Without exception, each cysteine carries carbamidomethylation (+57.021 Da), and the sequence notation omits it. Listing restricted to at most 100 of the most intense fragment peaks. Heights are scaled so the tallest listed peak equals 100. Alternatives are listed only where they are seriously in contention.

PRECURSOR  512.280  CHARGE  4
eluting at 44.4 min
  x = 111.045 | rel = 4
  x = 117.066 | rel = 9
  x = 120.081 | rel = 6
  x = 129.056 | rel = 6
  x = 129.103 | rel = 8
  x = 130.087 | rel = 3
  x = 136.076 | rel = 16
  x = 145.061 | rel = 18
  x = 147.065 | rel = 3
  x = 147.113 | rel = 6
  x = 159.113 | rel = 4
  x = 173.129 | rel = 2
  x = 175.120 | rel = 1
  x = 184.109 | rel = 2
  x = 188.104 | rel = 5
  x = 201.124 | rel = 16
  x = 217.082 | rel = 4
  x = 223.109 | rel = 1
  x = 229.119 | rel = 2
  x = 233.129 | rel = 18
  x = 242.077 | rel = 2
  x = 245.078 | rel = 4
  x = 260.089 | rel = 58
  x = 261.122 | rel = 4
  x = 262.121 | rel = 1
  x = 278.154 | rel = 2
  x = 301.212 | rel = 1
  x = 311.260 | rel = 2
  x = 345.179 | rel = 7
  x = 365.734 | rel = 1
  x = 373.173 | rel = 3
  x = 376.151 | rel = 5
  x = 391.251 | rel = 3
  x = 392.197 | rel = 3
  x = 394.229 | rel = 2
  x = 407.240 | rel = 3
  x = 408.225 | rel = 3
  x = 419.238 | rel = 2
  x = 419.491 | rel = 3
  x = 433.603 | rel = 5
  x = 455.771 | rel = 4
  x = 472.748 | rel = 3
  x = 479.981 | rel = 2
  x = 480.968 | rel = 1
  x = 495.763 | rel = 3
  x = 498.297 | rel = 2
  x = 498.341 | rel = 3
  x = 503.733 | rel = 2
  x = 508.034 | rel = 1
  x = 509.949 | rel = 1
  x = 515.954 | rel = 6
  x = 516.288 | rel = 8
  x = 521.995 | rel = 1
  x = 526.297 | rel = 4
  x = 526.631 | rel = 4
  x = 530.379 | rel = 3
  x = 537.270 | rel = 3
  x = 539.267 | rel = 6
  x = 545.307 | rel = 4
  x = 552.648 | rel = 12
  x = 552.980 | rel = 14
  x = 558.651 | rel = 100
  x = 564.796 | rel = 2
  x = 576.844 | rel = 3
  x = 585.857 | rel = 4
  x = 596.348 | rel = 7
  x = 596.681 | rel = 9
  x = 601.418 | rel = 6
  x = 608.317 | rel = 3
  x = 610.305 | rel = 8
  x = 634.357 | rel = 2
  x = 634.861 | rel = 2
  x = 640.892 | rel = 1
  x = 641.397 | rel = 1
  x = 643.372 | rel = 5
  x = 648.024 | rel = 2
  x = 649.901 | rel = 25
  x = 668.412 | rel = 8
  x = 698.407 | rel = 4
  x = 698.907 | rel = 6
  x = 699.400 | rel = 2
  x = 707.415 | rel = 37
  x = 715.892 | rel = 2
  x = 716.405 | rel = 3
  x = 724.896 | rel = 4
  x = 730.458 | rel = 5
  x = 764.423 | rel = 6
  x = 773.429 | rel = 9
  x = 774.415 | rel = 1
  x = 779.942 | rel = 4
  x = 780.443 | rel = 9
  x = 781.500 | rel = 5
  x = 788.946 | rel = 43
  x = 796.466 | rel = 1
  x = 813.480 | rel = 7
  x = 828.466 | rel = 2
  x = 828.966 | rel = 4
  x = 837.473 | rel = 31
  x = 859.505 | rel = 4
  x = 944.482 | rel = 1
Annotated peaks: 147.113 -> y_1 +K | 530.379 -> y_4 +VRK | 601.418 -> y_5 +A | 301.212 -> y_5^2+ | 730.458 -> y_6 +E | 365.734 -> y_6^2+ | 859.505 -> y_7 +E | 649.901 -> y_11^2+ | 433.603 -> y_11^3+ | 707.415 -> y_12^2+ +D | 788.946 -> y_13^2+ +Y | 526.297 -> y_13^3+ | 837.473 -> y_14^2+ +P | 558.651 -> y_14^3+ | 596.348 -> y_15^3+ +L | 145.061 -> b_2 +SG | 260.089 -> b_3 +D | 373.173 -> b_4 +L | 129.103 -> y_1-H2O | 130.087 -> y_1-NH3 | 640.892 -> y_11-H2O^2+ | 698.407 -> y_12-H2O^2+ | 698.907 -> y_12-NH3^2+ | 779.942 -> y_13-H2O^2+ | 828.466 -> y_14-H2O^2+ | 828.966 -> y_14-NH3^2+ | 242.077 -> b_3-H2O | 117.066 -> a_2 | 345.179 -> a_4 | 201.124 -> int DL-CO | 229.119 -> int DL | 376.151 -> int PYD | 136.076 -> imm. Y | 526.631 -> y_13^3+ isotope | 596.681 -> y_15^3+ isotope | 641.397 -> y_11-H2O^2+ isotope
ID: SGDLPYDGRLLEEAVRKK 90%
Mods: none | Theoretical neutral mass: 2045.0906 Da | Intensity explained: 64% | Bond coverage: 11 of 17 | Taxon: Homo sapiens | Residues the ladder does not order: S1-G2, G8-L11, V15-K17

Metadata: Organism(s): Homo sapiens. Protein cleavage by trypsin. Acquired with HCD fragmentation.